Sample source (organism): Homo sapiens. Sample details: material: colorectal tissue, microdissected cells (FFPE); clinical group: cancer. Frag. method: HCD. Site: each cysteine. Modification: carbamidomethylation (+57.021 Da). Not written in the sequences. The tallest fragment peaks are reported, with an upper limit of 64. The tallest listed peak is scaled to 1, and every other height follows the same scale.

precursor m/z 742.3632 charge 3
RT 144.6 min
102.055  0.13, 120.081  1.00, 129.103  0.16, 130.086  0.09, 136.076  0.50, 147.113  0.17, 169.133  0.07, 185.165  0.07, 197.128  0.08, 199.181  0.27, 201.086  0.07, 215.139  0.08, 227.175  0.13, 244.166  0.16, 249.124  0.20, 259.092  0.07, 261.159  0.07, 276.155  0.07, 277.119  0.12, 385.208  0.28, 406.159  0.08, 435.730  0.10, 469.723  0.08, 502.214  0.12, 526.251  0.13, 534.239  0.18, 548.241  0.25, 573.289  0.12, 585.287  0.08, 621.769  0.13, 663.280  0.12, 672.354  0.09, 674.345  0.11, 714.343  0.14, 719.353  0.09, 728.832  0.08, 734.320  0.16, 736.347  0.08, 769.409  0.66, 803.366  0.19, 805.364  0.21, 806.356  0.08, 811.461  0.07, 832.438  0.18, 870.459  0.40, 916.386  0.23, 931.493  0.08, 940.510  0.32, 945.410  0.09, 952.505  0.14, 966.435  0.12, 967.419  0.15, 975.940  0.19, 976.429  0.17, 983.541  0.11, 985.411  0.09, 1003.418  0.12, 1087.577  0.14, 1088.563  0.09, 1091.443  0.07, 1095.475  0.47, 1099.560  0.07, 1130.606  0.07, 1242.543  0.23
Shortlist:
1. YGPRAEEYEFLTPVEEAPK 99%
Modifications: none; Formula: C102H149N23O33; Error: -0.5 ppm; Intensity explained: 60%; Backbone bonds with an ion: 10 of 18; Source protein: Rho GDP-dissociation inhibitor 1 (ARHGDIA, P52565); Position in protein: 149-167; Organism: Homo sapiens; Order not shown by the fragments: Y1-E7, E15-A17
Assigned peaks:
102.055  0.13 <imm(E)>, 120.081  1.00 <imm(F)>, 129.103  0.16 <y1-H2O>, 130.086  0.09 <y1-NH3>, 136.076  0.50 <imm(Y)>, 147.113  0.17 <y1>, 169.133  0.07 <internal-PV-CO>, 185.165  0.07 <none>, 197.128  0.08 <internal-PV>, 199.181  0.27 <none>, 201.086  0.07 <internal-AE>, 215.139  0.08 <internal-LT>, 227.175  0.13 <none>, 244.166  0.16 <y2>, 249.124  0.20 <internal-EF-CO>, 259.092  0.07 <internal-EE>, 261.159  0.07 <internal-FL>, 276.155  0.07 <none>, 277.119  0.12 <internal-EF>, 385.208  0.28 <y7^2>, 406.159  0.08 <none>, 435.730  0.10 <y8^2>, 469.723  0.08 <none>, 502.214  0.12 <none>, 526.251  0.13 <internal-PVEEA>, 534.239  0.18 <none>, 548.241  0.25 <b9^2>, 573.289  0.12 <y5>, 585.287  0.08 <none>, 621.769  0.13 <b10^2>, 663.280  0.12 <none>, 672.354  0.09 <y6>, 674.345  0.11 <none>, 714.343  0.14 <none>, 719.353  0.09 <none>, 728.832  0.08 <b12^2>, 734.320  0.16 <none>, 736.347  0.08 <none>, 769.409  0.66 <y7>, 803.366  0.19 <b7>, 805.364  0.21 <none>, 806.356  0.08 <none>, 811.461  0.07 <none>, 832.438  0.18 <none>, 870.459  0.40 <y8>, 916.386  0.23 <none>, 931.493  0.08 <none>, 940.510  0.32 <none>, 945.410  0.09 <none>, 952.505  0.14 <none>, 966.435  0.12 <b8>, 967.419  0.15 <none>, 975.940  0.19 <none>, 976.429  0.17 <none>, 983.541  0.11 <y9>, 985.411  0.09 <none>, 1003.418  0.12 <none>, 1087.577  0.14 <none>, 1088.563  0.09 <none>, 1091.443  0.07 <none>, 1095.475  0.47 <b9>, 1099.560  0.07 <none>, 1130.606  0.07 <y10>, 1242.543  0.23 <b10>